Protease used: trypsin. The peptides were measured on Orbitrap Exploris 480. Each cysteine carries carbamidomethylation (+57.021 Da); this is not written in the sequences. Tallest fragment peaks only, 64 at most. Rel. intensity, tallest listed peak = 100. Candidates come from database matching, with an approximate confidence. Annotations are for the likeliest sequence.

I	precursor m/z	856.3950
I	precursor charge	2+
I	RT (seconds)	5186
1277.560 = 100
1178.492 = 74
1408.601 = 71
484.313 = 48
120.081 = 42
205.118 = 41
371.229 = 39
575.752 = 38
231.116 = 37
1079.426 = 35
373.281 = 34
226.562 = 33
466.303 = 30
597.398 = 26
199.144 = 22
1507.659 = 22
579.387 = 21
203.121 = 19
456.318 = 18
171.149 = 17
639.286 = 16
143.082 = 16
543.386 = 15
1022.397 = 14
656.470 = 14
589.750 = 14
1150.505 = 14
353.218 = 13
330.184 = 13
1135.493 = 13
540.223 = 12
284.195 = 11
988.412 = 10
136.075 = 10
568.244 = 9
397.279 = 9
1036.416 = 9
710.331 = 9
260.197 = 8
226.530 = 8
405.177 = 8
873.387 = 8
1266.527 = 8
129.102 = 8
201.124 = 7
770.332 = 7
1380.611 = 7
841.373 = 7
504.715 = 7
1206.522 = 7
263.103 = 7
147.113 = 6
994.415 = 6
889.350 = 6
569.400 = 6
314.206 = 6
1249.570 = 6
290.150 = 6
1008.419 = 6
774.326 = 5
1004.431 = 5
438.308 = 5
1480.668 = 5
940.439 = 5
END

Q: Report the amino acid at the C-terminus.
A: S (serine).

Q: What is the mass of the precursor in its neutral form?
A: In daltons, 1710.775, from (m/z − 1.00728) × 2.

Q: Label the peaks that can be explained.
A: y2+ +VS 205.118, b2+ +AA 143.082, b3+ +F 290.150, b4+ +D 405.177, b5+ +Y 568.244, b9+ 1022.397, b10+ +G 1079.426, b11+ +V 1178.492, b11++ 589.750, b12+ +V 1277.560, b13+ +M 1408.601, b14+ +V 1507.659, a9+ 994.415, a11+ 1150.505, a12+ 1249.570, a13+ 1380.611, int. VV-CO 171.149, int. VV 199.144, int. VM-CO 203.121, int. VM 231.116, int. FD 263.103, int. VVM 330.184, Imm-F 120.081, Imm-Y 136.075

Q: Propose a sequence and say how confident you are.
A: AAFDYAMDHGVVMVVS
Confidence in the match: very strong

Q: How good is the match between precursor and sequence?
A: Taking 856.3946 as the calculated m/z, the error equals +0.5 ppm.

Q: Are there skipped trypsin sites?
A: None present.